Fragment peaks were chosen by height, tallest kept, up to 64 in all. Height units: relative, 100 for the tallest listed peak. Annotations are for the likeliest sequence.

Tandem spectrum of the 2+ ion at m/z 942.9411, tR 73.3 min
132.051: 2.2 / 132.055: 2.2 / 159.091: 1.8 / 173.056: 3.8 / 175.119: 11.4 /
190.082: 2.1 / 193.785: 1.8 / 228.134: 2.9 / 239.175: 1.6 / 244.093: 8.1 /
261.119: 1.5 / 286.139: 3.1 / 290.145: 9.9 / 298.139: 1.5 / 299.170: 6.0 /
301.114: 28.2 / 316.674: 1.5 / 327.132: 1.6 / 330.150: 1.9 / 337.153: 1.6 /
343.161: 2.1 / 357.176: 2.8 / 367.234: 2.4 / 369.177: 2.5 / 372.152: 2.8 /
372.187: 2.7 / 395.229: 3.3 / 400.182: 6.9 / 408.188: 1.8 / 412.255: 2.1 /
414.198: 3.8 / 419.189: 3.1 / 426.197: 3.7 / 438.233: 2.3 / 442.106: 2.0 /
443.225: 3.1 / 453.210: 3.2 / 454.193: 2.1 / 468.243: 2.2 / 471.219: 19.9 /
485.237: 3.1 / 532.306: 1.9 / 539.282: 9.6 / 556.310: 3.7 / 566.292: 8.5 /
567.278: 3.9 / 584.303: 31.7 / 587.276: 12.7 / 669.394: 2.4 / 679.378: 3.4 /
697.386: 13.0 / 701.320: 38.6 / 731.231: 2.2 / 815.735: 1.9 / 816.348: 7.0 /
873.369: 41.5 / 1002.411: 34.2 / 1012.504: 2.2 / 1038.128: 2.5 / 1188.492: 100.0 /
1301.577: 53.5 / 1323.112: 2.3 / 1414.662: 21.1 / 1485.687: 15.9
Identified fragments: y1 +R 175.119, y2 +D 290.145, y3 +E 419.189, y5 +PA 587.276, y6 +N 701.320, y7 +D 816.348, y8 +G 873.369, y9 +E 1002.411, y10 +W 1188.492, y11 +I 1301.577, y12 +L 1414.662, y13 +A 1485.687, b2 +GD 173.056, b3 +Q 301.114, b4 +V 400.182, b5 +A 471.219, b6 +L 584.303, b7 +I 697.386, b9 +WE 1012.504, b5-18 453.210, b5-17 454.193, b6-18 566.292, b6-17 567.278, b7-18 679.378, a4 372.187, a5 443.225, a6 556.310, a7 669.394, int. QV 228.134, int. DQ 244.093, int. PAE 298.139, int. QVA 299.170, int. DNP 327.132, int. DQV 343.161, int. QVAL 412.255, int. DQVA 414.198, imm(W) 159.091
Proposed peptide: GDQVALIWEGDNPAEDR
ID confidence: high
Mods: none
Chemical formula: C80H121N23O30
Theoretical neutral mass: 1883.8650 Da
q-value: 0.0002
From protein: Acetyl-coenzyme A synthetase (acsA, A0A2K8UFN0)
Residues: 91-107
Species: Candidatus Thiodictyon
Precursor neutral mass: 1883.868 Da
Residues the ladder does not order: G1-D2, P13-A14

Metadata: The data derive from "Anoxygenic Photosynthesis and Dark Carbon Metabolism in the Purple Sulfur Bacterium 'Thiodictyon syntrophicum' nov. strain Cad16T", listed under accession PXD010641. The biological source of the sample is Candidatus Thiodictyon syntrophicum str. Cad16. Recorded for this sample: strain: Cad16T; genome: GCA_002813775.1; material: cells from in situ dialysis bag culture; medium: autotrophic Pfennig's medium II; setting: Lake Cadagno chemocline, in situ. Proteolysis: trypsin. Which instrument and fragmentation? Q Exactive and HCD.